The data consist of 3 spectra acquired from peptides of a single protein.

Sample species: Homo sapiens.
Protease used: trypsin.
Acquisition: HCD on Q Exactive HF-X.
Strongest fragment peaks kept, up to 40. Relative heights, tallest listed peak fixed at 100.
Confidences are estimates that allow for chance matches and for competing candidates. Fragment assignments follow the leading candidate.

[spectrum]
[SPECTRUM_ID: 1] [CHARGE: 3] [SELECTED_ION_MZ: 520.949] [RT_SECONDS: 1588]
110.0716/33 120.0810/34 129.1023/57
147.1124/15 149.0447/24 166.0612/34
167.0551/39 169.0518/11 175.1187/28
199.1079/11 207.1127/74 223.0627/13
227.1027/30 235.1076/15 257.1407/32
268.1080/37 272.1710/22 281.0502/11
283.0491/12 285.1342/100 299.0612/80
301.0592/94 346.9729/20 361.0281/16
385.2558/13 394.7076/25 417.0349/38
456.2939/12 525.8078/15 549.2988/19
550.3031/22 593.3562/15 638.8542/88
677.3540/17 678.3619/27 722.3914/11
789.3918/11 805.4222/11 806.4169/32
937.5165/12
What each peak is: 175.1187 [y1 +R], 385.2558 [y3 +PI], 456.2939 [y4 +A], 593.3562 [y5 +H], 722.3914 [y6 +E], 937.5165 [y8 +SK], 525.8078 [y9++ +L], 638.8542 [y11++ +PE], 285.1342 [b2 +FH], 257.1407 [a2], 110.0716 [immonium H], 120.0810 [immonium F]
Possible sequences:
1) FHPELSKEHAPIR (0.99)

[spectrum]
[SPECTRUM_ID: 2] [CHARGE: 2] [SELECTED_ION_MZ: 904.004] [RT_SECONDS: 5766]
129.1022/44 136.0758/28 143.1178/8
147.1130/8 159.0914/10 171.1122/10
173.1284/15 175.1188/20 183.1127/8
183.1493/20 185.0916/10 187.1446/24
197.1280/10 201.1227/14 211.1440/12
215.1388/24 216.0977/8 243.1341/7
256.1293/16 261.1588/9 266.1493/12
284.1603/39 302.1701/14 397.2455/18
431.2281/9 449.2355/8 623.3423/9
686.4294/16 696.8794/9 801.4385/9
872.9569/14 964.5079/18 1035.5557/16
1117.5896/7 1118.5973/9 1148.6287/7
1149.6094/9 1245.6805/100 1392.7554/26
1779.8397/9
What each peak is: 175.1188 [y1 +R], 801.4385 [y7], 964.5079 [y8 +Y], 1148.6287 [y10 +IA], 1245.6805 [y11 +P], 623.3423 [y11++], 1392.7554 [y12 +F], 696.8794 [y12++], 215.1388 [b2 +LT], 302.1701 [b3 +S], 197.1280 [b2-H2O], 284.1603 [b3-H2O], 397.2455 [b4-H2O], 187.1446 [a2], 173.1284 [internal SI-CO], 183.1127 [internal SI-H2O], 183.1493 [internal PI-CO], 201.1227 [internal SI], 211.1440 [internal PI], 261.1588 [internal IF], 449.2355 [internal TSIF], 136.0758 [immonium Y]
Possible sequences:
1) LTSIFPIAYDGEVLLR (0.99)

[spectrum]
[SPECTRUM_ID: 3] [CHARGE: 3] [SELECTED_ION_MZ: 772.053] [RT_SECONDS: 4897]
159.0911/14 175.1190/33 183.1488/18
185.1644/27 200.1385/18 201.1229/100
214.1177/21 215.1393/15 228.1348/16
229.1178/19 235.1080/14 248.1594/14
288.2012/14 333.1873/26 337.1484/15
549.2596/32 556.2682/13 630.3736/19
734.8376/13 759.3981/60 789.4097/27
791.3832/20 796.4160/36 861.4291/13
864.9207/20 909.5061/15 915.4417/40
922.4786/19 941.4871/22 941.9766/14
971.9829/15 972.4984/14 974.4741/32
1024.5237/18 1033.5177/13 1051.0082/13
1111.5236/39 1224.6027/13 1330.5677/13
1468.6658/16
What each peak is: 175.1190 [y1 +R], 288.2012 [y2 +L], 630.3736 [y5 +GVW], 974.4741 [y8 +NDD], 1111.5236 [y9 +H], 556.2682 [y9++], 1224.6027 [y10 +I], 1468.6658 [y12 +DE], 734.8376 [y12++], 791.3832 [y13++ +I], 864.9207 [y14++ +F], 915.4417 [y15++ +T], 971.9829 [y16++ +I], 1051.0082 [y18++ +GT], 214.1177 [b2 +VN], 159.0911 [immonium W]
Possible sequences:
1) VNGTITFIDEIHNDDGVWLR (0.99)

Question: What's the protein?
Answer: E3 ubiquitin-protein ligase MYCBP2 (MYCBP2, O75592).